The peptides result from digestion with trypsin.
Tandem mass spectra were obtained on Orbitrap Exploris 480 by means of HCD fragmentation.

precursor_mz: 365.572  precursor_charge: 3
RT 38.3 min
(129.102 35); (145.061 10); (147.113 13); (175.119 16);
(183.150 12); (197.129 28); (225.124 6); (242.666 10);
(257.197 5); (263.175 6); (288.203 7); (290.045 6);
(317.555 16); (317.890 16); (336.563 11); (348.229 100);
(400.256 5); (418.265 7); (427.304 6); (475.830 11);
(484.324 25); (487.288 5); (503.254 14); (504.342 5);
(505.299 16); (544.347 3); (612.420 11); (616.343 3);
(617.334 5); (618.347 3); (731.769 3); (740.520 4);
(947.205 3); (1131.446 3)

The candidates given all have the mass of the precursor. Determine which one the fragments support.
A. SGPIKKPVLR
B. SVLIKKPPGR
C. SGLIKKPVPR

It's A: SGPIKKPVLR. Matched b and y ions per candidate: 10 for A, 2 for B and 4 for C.

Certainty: 99%
Matched peaks: [(145.061, "b_2+"), (175.119, "y_1+"), (242.666, "y_4++"), (288.203, "y_2+"), (317.555, "y_8+++"), (317.890, "y_8+++ isotope"), (336.563, "y_9+++"), (427.304, "y_7++"), (475.830, "y_8++"), (484.324, "y_4+"), (504.342, "y_9++"), (612.420, "y_5+"), (740.520, "y_6+")]